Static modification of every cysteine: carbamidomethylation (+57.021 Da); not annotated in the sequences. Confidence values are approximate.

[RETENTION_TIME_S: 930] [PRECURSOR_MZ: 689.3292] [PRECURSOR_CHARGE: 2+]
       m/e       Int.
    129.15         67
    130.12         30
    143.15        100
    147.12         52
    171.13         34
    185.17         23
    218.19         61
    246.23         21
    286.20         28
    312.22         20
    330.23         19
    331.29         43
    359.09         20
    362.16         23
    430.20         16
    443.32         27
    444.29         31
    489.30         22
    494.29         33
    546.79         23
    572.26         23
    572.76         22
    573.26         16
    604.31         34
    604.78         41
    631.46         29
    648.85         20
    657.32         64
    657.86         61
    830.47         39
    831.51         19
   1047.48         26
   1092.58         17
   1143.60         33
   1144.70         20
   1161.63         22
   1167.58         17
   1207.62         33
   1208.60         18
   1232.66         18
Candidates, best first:
1) GIDDM(+15.99)AQHYLAK: 0.99
Error: +3.2 ppm
Share of listed intensity explained: 54%
Bonds covered: 9 of 11
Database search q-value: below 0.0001
Source protein: Thermosome (Nmar_1792, A9A3Y8)
Position in protein: 300-311
Organism: Nitrosopumilus maritimus
Precursor neutral mass: 1376.644 Da
Ions assigned: 147.12 y1+; 218.19 y2+; 331.29 y3+; 494.29 y4+; 631.46 y5+; 830.47 y7+; 489.30 y8++; 1092.58 y9+; 546.79 y9++; 1207.62 y10+; 604.31 y10++; 171.13 b2+; 286.20 b3+; 1047.48 b9+; 129.15 y1-H2O+; 143.15 a2+; 831.51 y7+ 13C; 1208.60 y10+ 13C

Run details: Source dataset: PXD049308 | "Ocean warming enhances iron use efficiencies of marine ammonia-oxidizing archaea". Sample origin: Nitrosopumilus maritimus SCM1. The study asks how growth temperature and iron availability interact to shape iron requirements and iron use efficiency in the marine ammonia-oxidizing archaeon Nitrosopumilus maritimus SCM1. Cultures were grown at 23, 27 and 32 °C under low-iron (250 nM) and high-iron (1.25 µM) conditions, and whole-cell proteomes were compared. The sample: strain: SCM1; material: whole cells; medium: trace metal clean medium with 1 mM ammonia. Peptides were generated by digestion with trypsin. Spectra were acquired on Orbitrap Fusion. MS2 resolution: low (0.5 m/z tolerance).